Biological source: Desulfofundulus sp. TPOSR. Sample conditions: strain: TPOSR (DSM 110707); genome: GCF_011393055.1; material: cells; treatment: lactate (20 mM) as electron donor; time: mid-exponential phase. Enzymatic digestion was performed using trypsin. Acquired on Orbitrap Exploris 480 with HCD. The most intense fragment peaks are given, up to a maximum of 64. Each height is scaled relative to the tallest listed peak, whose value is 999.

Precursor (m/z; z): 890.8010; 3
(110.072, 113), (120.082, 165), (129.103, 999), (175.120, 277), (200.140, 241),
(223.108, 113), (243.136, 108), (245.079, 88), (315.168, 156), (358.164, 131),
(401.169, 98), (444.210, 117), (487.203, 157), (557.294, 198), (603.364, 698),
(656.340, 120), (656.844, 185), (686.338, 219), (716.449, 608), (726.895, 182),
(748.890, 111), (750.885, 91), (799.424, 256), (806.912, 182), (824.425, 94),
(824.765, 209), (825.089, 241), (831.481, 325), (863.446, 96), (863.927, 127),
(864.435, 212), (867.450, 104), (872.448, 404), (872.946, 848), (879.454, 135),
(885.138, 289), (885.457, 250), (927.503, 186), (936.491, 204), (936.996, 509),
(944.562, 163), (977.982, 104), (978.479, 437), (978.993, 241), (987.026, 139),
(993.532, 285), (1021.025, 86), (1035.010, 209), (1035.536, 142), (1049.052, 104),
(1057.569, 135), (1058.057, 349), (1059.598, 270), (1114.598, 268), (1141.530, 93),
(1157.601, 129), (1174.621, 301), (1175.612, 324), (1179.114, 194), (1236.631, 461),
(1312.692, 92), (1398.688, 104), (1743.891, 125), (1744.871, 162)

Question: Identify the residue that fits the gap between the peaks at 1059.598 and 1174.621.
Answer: A gap of 115.023 fits aspartate (D), residue mass 115.027.

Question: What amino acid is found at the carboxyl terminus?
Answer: R, that is, arginine.

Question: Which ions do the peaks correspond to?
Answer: 110.072: imm. H; 120.082: imm. F; 175.120: y1; 200.140: b2; 243.136: EL internal; 245.079: DE internal; 315.168: b3; 358.164: DEL internal; 444.210: b4; 487.203: DELE internal; 557.294: b5; 603.364: y5; 656.340: y11^2; 656.844: y11^2 M+1; 686.338: b6; 716.449: y6; 748.890: b13^2; 799.424: b7; 824.425: y21^3; 824.765: y21^3 M+1; 831.481: y7; 863.446: y15-18^2; 863.927: b15^2; 864.435: b15^2 M+1; 872.448: y15^2; 885.138: precursor-17^3; 927.503: b8; 936.491: y16^2; 944.562: y8; 977.982: b17^2; 1049.052: y18-17^2; 1057.569: y18^2; 1059.598: y9; 1157.601: y10-17; 1174.621: y10; 1398.688: y12; 1743.891: y15

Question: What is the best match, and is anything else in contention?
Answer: AKDELEIKPFTSHDDLDIPAFLR
Match confidence: high
Also possible: n/a